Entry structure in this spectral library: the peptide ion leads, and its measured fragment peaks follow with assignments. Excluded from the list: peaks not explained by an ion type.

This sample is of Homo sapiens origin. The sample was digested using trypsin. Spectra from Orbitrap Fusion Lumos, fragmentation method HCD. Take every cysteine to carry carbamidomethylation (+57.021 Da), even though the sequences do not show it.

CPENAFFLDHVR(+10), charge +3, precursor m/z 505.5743
110.071 9 immonium H
120.080 100 immonium F
133.042 15 a1
185.126 19 y1
211.130 12 y3 2+
227.102 7 internal PE
268.644 7 y4 2+
284.195 10 y2
325.187 12 y5 2+
341.146 11 internal PEN
387.134 8 b3
398.720 17 y6 2+
412.183 10 internal PENA
421.255 56 y3
452.231 10 y11 3+
472.254 9 y7 2+
499.573 7 prec-H2O 3+
501.177 10 b4
536.282 72 y4
544.223 7 a5
554.203 7 b5-H2O
555.189 10 b5-NH3
572.215 33 b5
629.316 8 y10 2+
649.367 73 y5
677.846 7 y11 2+
678.346 9 y11 2+ isotope
702.264 10 b6-NH3
719.283 16 b6
796.436 65 y6
943.499 21 y7
1014.545 9 y8
1128.584 9 y9
Conf.: confident, 99%

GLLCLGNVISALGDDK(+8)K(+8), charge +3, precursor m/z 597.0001
137.116 17 y1-H2O
143.117 66 a2
171.113 34 b2
271.140 19 internal GNV
291.234 21 y2
578.313 33 y5
691.395 25 y6
753.401 49 y14 2+
849.464 100 y8
962.554 43 y9
1232.684 31 y12
Conf.: confident, 99%

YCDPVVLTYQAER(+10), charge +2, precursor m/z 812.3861
136.075 54 immonium Y
185.127 17 y1
296.198 12 internal PVV
324.101 16 b2
439.129 19 b3
593.324 9 y10 2+
635.256 10 b5
676.328 13 y5
777.380 34 y6
803.389 12 prec-H2O 2+
890.462 67 y7
989.530 50 y8
1088.599 16 y9
1185.652 100 y10
1300.677 57 y11
Conf.: confident, 99%

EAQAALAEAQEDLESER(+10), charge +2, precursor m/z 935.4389
185.127 13 y1
201.086 13 b2
311.136 18 b3-H2O
382.172 23 b4-H2O
471.222 14 b5
887.400 20 y7
926.433 16 prec-H2O 2+
1015.454 18 y8
1086.501 42 y9
1215.537 58 y10
1286.576 100 y11
1340.616 49 b13
1399.662 67 y12
1470.691 38 y13
Conf.: confident, 99%